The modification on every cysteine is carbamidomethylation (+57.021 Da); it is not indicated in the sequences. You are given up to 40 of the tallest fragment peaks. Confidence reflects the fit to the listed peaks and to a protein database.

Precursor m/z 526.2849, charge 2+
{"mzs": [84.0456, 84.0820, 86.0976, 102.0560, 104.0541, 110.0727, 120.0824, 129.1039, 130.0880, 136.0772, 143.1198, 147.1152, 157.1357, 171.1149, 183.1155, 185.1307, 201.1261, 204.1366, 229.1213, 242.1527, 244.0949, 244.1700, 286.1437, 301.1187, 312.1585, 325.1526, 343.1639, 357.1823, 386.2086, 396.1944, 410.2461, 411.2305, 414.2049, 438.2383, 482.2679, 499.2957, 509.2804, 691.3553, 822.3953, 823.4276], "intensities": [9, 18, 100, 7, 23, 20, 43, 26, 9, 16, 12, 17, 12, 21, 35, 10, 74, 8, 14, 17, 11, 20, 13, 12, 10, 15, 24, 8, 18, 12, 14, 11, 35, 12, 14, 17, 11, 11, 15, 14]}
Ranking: not identified

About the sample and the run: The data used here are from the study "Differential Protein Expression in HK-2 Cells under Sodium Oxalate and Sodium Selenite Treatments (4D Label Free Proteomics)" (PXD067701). This sample is of Homo sapiens origin. Sample conditions: strain: HK-2; material: cells; treatment: sodium oxalate. Protein cleavage by trypsin. Instrument = Q Exactive; fragmentation = HCD.